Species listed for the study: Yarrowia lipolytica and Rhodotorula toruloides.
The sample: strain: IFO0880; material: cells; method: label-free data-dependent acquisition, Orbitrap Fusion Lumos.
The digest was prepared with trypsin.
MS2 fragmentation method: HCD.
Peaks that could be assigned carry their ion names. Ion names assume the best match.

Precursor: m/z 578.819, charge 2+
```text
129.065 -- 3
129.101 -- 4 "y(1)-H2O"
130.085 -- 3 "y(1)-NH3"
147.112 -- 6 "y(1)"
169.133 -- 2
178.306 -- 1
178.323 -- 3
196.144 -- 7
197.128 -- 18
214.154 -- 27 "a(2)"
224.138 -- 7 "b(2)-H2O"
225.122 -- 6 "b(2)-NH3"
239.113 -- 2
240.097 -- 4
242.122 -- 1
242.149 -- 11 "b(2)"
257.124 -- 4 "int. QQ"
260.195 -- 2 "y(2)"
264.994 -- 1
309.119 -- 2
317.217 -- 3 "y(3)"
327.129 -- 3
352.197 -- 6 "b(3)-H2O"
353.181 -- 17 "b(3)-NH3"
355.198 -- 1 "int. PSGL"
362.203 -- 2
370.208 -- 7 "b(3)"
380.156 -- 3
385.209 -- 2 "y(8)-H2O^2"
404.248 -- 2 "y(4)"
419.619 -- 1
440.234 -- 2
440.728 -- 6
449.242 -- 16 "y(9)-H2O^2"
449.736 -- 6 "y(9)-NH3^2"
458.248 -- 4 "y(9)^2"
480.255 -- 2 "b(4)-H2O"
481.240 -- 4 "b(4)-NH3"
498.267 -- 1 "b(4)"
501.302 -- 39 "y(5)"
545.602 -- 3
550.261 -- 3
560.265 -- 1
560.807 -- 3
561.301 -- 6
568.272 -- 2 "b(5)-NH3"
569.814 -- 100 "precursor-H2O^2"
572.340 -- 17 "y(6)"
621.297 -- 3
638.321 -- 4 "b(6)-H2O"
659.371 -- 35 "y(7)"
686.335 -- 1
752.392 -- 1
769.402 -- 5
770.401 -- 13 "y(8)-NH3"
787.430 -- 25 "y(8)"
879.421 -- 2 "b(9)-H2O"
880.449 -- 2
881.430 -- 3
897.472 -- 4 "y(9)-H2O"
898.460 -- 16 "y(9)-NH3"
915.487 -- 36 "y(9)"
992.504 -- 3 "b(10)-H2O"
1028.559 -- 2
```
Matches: {"QIQQSAPSGLK": 0.99}
Modifications: none; Formula: C49H85N15O17; Matched intensity: 82%; Cleavages seen: 9 of 10; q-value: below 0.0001; Taxon: Rhodotorula toruloides